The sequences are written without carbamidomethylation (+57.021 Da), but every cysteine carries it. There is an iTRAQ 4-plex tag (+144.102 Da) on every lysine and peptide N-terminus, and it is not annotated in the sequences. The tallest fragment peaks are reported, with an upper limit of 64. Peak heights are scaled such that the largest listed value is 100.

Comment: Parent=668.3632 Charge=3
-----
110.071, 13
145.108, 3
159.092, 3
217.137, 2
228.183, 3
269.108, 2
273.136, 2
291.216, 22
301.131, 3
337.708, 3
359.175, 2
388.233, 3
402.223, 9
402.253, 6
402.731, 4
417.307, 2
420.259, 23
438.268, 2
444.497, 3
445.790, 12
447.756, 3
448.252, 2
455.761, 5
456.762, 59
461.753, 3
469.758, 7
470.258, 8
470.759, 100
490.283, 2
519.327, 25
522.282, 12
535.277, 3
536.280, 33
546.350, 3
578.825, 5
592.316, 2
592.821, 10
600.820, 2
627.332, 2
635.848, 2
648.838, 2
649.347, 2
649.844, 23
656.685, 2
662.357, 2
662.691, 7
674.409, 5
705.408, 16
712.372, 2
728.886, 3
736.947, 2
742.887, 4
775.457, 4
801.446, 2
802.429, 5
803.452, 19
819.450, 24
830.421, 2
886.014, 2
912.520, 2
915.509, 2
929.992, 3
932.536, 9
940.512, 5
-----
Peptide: KEQEHMINWVEK [99%]
Formula: C81[13C]9H143N22[15N]3O24S | Error: +0.3 ppm | Matched intensity: 70% | Protein match: ATP synthase peripheral stalk subunit b, mitochondrial (ATP5PB, P24539) | Neutral mass: 2002.068 Da
Matched peaks:
-----
110.071, 13 H immonium
145.108, 3 cleaved tag
159.092, 3 W immonium
217.137, 2 unassigned
228.183, 3 unassigned
269.108, 2 int HM
273.136, 2 int NW-CO
291.216, 22 y1
301.131, 3 int NW
337.708, 3 b3 2+
359.175, 2 int MIN
388.233, 3 unassigned
402.223, 9 unassigned
402.253, 6 y2-H2O
402.731, 4 unassigned
417.307, 2 b1
420.259, 23 y2
438.268, 2 unassigned
444.497, 3 unassigned
445.790, 12 unassigned
447.756, 3 unassigned
448.252, 2 unassigned
455.761, 5 unassigned
456.762, 59 unassigned
461.753, 3 b5-H2O 2+
469.758, 7 unassigned
470.258, 8 unassigned
470.759, 100 b5 2+
490.283, 2 unassigned
519.327, 25 y3
522.282, 12 unassigned
535.277, 3 unassigned
536.280, 33 b6 2+
546.350, 3 b2
578.825, 5 unassigned
592.316, 2 unassigned
592.821, 10 b7 2+
600.820, 2 y8 2+
627.332, 2 unassigned
635.848, 2 unassigned
648.838, 2 unassigned
649.347, 2 unassigned
649.844, 23 b8 2+
656.685, 2 unassigned
662.357, 2 precursor-H2O 3+
662.691, 7 precursor-NH3 3+
674.409, 5 b3
705.408, 16 y4
712.372, 2 unassigned
728.886, 3 unassigned
736.947, 2 unassigned
742.887, 4 b9 2+
775.457, 4 a4
801.446, 2 y5-H2O
802.429, 5 y5-NH3
803.452, 19 b4
819.450, 24 y5
830.421, 2 unassigned
886.014, 2 unassigned
912.520, 2 a5
915.509, 2 y6-NH3
929.992, 3 unassigned
932.536, 9 y6
940.512, 5 b5
-----

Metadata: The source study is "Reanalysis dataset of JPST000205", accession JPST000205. Organism: Homo sapiens. Quantitative proteomics comparing a metastatic clone of the colorectal cancer cell line HCT116 with its non-metastatic parent clone. Samples were iTRAQ 4-plex labelled (metastatic: 116/117. iTRAQ 4-plex labelled peptides from HCT116 clones, SCX fractionation, reversed-phase LC-MS/MS on LTQ Orbitrap Velos with HCD (and CID) fragmentation. Sample conditions: strain: HCT116; material: cells; health: colorectal cancer; itraq mix: metastatic clone (116, 117) vs non-metastatic parent clone (114, 115). Proteins were cut into peptides with trypsin. The mass spectrometer was LTQ Orbitrap Velos.